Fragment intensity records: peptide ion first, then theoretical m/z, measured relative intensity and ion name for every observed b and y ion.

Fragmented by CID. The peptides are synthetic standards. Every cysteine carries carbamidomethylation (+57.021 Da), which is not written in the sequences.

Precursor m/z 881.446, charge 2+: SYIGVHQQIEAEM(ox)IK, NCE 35
407.232 / 2 (y3)
421.208 / 2 (b4)
520.277 / 2 (b5)
536.275 / 2 (y4)
607.312 / 5 (y5)
613.812 / 1 (b11^2)
621.811 / 10 (y10^2)
657.336 / 6 (b6)
671.345 / 2 (y11^2)
678.333 / 1 (b12^2)
699.856 / 12 (y12^2)
736.355 / 5 (y6)
751.851 / 3 (b13^2)
756.398 / 11 (y13^2)
785.394 / 6 (b7)
808.393 / 2 (b14^2)
837.930 / 2 (y14^2)
849.439 / 100 (y7)
913.453 / 6 (b8)
977.497 / 5 (y8)
1026.537 / 6 (b9)
1105.556 / 9 (y9)
1155.579 / 9 (b10)
1226.616 / 4 (b11)
1242.615 / 17 (y10)
1355.659 / 5 (b12)
1398.705 / 4 (y12)
1502.694 / 2 (b13)
1615.778 / 2 (b14)

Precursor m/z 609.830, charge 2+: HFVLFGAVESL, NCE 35
219.134 / 13 (y2)
285.135 / 2 (b2)
348.177 / 17 (y3)
384.203 / 4 (b3)
386.711 / 3 (b7^2)
436.245 / 14 (b8^2)
447.245 / 19 (y4)
497.287 / 18 (b4)
500.766 / 43 (b9^2)
518.282 / 3 (y5)
544.282 / 100 (b10^2)
575.304 / 13 (y6)
644.355 / 14 (b5)
701.377 / 3 (b6)
722.372 / 14 (y7)
772.414 / 36 (b7)
835.456 / 7 (y8)
871.482 / 45 (b8)
1000.525 / 43 (b9)
1087.557 / 5 (b10)

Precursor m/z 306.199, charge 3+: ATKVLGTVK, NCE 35
173.092 / 12 (b2)
257.173 / 25 (b5^2)
372.753 / 75 (y7^2)
404.250 / 50 (y4)
423.276 / 100 (y8^2)

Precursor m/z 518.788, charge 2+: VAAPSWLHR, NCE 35
171.113 / 9 (b2)
175.119 / 6 (y1)
242.150 / 9 (b3)
312.178 / 6 (y2)
349.690 / 3 (y5^2)
398.217 / 98 (y6^2)
425.262 / 14 (y3)
426.235 / 2 (b5)
431.732 / 2 (b8^2)
433.735 / 100 (y7^2)
469.254 / 20 (y8^2)
611.341 / 6 (y4)
612.314 / 3 (b6)
698.373 / 7 (y5)
725.398 / 3 (b7)
795.426 / 46 (y6)
862.457 / 5 (b8)
866.463 / 12 (y7)
937.500 / 1 (y8)

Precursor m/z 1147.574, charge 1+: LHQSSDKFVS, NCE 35
379.209 / 3 (b3)
553.273 / 1 (b5)
668.300 / 14 (b6)
769.373 / 4 (y7)
796.395 / 16 (b7)
897.431 / 3 (y8)
943.463 / 18 (b8)
1034.490 / 2 (y9)
1042.532 / 100 (b9)

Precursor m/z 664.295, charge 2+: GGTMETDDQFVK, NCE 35
216.098 / 7 (b3)
246.181 / 7 (y2)
347.138 / 7 (b4)
393.250 / 15 (y3)
476.181 / 16 (b5)
521.308 / 8 (y4)
556.750 / 26 (y9^2)
577.229 / 13 (b6)
607.274 / 20 (y10^2)
636.335 / 23 (y5)
692.256 / 5 (b7)
751.362 / 36 (y6)
807.283 / 7 (b8)
852.410 / 100 (y7)
935.341 / 8 (b9)
981.452 / 71 (y8)
1082.410 / 10 (b10)
1112.493 / 8 (y9)
1181.478 / 41 (b11)

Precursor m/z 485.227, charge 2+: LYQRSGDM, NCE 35
150.058 / 5 (y1)
265.085 / 6 (y2)
277.155 / 29 (b2)
347.153 / 2 (y6^2)
405.213 / 6 (b3)
409.139 / 6 (y4)
410.701 / 20 (b7^2)
428.685 / 12 (y7^2)
561.314 / 11 (b4)
565.240 / 18 (y5)
648.346 / 4 (b5)
693.298 / 100 (y6)
705.368 / 7 (b6)
820.395 / 15 (b7)
856.362 / 9 (y7)

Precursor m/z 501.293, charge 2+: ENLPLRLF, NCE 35
166.086 / 13 (y1)
244.093 / 11 (b2)
279.170 / 9 (y2)
323.208 / 48 (y5^2)
357.177 / 17 (b3)
379.750 / 6 (y6^2)
418.753 / 8 (b7^2)
435.271 / 19 (y3)
436.771 / 9 (y7^2)
548.355 / 6 (y4)
567.314 / 1 (b5)
645.408 / 100 (y5)
723.415 / 4 (b6)
758.492 / 6 (y6)
836.499 / 10 (b7)

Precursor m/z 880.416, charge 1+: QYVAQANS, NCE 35
391.198 / 24 (b3)
419.188 / 42 (y4)
462.235 / 26 (b4)
490.226 / 76 (y5)
589.294 / 45 (y6)
590.293 / 92 (b5)
661.330 / 100 (b6)
752.357 / 3 (y7)
775.373 / 92 (b7)

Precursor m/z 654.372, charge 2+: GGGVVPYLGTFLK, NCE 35
271.140 / 23 (b4)
370.208 / 45 (b5)
407.265 / 1 (y3)
469.771 / 5 (y8^2)
508.313 / 2 (y4)
519.305 / 16 (y9^2)
565.334 / 6 (y5)
597.350 / 1 (y11^2)
630.325 / 2 (b7)
678.419 / 2 (y6)
743.409 / 5 (b8)
800.430 / 2 (b9)
841.482 / 2 (y7)
938.535 / 100 (y8)
1037.603 / 33 (y9)
1161.630 / 2 (b12)

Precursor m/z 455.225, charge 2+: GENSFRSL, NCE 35
132.102 / 3 (y1)
187.071 / 47 (b2)
219.134 / 32 (y2)
301.114 / 14 (b3)
362.193 / 66 (y6^2)
375.235 / 41 (y3)
388.146 / 32 (b4)
389.678 / 8 (b7^2)
426.714 / 3 (y7^2)
522.303 / 75 (y4)
535.215 / 10 (b5)
609.336 / 59 (y5)
691.316 / 44 (b6)
723.378 / 100 (y6)
778.348 / 17 (b7)

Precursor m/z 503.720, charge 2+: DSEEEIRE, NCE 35
148.060 / 8 (y1)
203.066 / 12 (b2)
304.162 / 100 (y2)
332.109 / 12 (b3)
338.169 / 2 (y5^2)
402.690 / 27 (y6^2)
417.246 / 60 (y3)
430.193 / 29 (b7^2)
446.206 / 8 (y7^2)
461.151 / 23 (b4)
546.288 / 71 (y4)
590.194 / 26 (b5)
675.331 / 82 (y5)
703.278 / 42 (b6)
804.373 / 39 (y6)
859.379 / 55 (b7)

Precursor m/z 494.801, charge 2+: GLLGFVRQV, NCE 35
171.113 / 9 (b2)
246.145 / 8 (y2)
284.197 / 20 (b3)
324.695 / 1 (y5^2)
341.218 / 15 (b4)
402.246 / 45 (y3)
409.748 / 100 (y7^2)
436.261 / 41 (b8^2)
466.290 / 2 (y8^2)
488.287 / 29 (b5)
501.314 / 57 (y4)
587.355 / 31 (b6)
648.383 / 28 (y5)
705.404 / 77 (y6)
743.456 / 24 (b7)
818.488 / 16 (y7)
871.515 / 11 (b8)